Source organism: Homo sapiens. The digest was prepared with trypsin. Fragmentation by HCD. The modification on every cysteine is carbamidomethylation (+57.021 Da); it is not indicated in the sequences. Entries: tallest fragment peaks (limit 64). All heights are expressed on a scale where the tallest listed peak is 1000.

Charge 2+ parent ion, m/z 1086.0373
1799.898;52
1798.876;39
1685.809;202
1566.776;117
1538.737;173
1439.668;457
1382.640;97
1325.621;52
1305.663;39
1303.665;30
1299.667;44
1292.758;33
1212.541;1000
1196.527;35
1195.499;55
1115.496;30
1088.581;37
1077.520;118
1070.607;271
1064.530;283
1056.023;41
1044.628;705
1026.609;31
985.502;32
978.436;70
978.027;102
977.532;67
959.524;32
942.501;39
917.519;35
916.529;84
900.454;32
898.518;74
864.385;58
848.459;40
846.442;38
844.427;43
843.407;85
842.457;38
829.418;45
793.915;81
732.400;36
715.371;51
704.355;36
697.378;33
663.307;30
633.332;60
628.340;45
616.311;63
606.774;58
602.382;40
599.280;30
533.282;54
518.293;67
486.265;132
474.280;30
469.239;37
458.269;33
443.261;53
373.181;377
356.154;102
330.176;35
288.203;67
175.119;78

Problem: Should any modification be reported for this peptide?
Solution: Yes; carbamylation on the N-terminus.

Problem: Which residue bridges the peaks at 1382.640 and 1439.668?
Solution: The spacing comes out at 57.028. That corresponds to glycine (G), residue mass 57.021.

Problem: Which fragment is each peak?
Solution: 175.119 [y1]; 288.203 [y2]; 356.154 [b3-NH3]; 373.181 [b3]; 458.269 [a4]; 469.239 [b4-NH3]; 486.265 [b4]; 518.293 [y4]; 606.774 [y10++]; 616.311 [b5-NH3]; 633.332 [b5]; 663.307 [y11++]; 704.355 [y6]; 715.371 [b6-NH3]; 732.400 [b6]; 829.418 [b8-NH3]; 843.407 [y15++]; 846.442 [b8]; 864.385 [y7]; 942.501 [b9-NH3]; 959.524 [b9]; 978.436 [y8]; 1077.520 [precursor-NH3++]; 1115.496 [y9]; 1195.499 [y10-NH3]; 1212.541 [y10]; 1325.621 [y11]; 1382.640 [y12]; 1439.668 [y13]; 1538.737 [y14]; 1685.809 [y15]; 1798.876 [y16]

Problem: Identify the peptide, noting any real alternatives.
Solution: [Carbamyl]-SNKIFVGGIPHNCGETELR [high, 99%]

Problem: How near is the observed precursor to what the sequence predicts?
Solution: m/z (calc) = 1086.0367; error = +0.5 ppm.

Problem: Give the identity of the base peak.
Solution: Identity of m/z 1212.541: y10 - the last 10 residues (PHNCGETELR), charge 1+.

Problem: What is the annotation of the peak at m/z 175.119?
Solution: Peak at m/z 175.119, assigned y1: the last residue (R), charge 1+.

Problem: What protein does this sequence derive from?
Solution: DAZ-associated protein 1 (DAZAP1, Q96EP5), residues 112 to 130.